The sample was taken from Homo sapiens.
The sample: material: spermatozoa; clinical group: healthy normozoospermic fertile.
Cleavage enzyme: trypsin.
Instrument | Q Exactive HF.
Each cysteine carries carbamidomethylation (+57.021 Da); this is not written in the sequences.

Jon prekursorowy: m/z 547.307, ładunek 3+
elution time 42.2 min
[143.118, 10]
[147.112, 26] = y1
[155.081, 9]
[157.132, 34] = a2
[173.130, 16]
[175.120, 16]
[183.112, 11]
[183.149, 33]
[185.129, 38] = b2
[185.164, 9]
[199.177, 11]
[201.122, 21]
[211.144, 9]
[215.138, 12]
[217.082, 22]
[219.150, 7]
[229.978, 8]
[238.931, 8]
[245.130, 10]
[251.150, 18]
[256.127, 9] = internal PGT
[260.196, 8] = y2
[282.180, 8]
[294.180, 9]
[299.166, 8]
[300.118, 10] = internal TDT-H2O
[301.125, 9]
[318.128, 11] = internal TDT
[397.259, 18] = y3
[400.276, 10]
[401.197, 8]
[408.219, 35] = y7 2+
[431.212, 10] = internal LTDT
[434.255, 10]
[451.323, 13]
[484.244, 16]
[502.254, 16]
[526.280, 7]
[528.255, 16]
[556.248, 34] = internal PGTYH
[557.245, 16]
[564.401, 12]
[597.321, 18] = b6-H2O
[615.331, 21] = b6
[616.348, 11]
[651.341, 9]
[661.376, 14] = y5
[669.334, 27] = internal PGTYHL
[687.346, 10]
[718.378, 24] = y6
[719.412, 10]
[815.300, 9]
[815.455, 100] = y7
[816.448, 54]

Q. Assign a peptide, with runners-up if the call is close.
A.
#1 IALTDTPIPGTYHLK (near certain)

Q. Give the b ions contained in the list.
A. b2 and b6.

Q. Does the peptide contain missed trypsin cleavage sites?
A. It has none.

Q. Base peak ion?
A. The peak at m/z 815.455 is y7: the last 7 residues (PGTYHLK), charge 1+.